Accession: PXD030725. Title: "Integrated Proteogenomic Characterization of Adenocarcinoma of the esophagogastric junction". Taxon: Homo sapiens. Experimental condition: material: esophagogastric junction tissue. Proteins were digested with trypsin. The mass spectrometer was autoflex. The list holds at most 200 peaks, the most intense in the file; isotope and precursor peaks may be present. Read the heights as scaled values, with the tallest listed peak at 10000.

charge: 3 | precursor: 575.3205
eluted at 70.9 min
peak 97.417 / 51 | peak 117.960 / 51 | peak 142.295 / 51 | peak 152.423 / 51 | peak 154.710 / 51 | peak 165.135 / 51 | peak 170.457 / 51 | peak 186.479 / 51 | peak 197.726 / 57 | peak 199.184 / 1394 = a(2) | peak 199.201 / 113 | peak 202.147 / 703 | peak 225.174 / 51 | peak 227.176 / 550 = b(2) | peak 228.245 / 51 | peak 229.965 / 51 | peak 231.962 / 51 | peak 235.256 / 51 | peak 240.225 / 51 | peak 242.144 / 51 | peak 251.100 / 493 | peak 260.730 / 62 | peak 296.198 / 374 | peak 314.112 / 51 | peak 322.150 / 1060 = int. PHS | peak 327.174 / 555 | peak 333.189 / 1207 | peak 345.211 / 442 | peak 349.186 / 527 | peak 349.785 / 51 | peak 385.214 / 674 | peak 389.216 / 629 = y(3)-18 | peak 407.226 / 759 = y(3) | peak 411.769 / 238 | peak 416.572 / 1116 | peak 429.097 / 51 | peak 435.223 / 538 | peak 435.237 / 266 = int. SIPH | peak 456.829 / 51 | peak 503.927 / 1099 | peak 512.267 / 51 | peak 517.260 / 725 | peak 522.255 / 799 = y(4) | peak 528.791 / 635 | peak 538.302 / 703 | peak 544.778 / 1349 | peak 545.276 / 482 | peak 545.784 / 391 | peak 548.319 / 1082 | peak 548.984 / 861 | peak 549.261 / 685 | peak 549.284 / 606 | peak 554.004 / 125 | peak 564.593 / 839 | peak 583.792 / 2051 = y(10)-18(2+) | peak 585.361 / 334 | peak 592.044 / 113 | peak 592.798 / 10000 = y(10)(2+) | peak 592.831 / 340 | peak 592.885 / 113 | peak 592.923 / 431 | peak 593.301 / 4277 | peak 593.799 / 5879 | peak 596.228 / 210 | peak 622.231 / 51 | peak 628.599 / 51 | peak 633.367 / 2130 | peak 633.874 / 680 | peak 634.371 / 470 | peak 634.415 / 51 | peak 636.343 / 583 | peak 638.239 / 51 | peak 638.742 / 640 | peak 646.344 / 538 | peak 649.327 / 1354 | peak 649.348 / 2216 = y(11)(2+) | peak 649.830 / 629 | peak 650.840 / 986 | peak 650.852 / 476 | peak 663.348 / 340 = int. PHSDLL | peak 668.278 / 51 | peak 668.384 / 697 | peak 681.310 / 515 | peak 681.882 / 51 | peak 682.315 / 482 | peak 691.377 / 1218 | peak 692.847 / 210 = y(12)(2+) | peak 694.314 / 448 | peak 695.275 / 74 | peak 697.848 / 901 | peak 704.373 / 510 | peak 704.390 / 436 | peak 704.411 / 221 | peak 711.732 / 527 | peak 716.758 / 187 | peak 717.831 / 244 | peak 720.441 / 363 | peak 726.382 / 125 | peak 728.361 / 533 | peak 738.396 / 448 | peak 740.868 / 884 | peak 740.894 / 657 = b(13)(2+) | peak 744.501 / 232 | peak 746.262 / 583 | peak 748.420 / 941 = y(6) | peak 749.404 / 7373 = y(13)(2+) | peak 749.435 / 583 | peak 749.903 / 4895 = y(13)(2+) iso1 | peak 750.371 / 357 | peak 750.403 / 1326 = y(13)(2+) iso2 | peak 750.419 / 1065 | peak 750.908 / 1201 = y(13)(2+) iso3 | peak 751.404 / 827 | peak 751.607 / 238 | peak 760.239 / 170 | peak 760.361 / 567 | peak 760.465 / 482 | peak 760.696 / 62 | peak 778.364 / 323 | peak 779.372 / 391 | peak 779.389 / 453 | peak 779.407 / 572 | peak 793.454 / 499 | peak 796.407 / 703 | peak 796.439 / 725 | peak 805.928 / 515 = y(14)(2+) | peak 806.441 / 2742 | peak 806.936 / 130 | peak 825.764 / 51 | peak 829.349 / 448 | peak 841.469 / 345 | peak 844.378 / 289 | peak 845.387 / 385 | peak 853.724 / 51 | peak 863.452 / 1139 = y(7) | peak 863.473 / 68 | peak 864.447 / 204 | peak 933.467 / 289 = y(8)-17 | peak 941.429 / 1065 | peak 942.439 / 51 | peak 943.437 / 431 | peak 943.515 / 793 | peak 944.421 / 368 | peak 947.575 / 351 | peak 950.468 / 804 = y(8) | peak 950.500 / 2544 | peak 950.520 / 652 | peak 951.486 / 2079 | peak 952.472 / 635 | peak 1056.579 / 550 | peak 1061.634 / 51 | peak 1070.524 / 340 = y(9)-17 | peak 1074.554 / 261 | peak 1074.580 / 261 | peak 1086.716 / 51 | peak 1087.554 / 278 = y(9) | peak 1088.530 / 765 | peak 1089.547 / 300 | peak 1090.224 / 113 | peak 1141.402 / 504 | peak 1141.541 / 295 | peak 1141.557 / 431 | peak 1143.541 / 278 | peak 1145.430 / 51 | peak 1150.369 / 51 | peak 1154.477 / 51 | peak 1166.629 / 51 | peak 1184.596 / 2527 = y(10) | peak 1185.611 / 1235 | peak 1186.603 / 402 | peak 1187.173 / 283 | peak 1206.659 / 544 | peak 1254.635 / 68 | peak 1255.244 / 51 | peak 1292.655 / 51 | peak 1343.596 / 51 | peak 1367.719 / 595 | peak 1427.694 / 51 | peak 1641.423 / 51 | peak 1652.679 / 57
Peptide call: LLLSIPHSDLLDYPK
Reliability: 0.99
Alternative assignments: none close
Mods: none
Molecular formula: C81H130N18O23
Precursor mass error: -9.2 ppm
Intensity explained: 36%
Protein match: Exportin-7 (XPO7, Q9UIA9)
Location: 871-885
Stretches of unproven order: P14-K15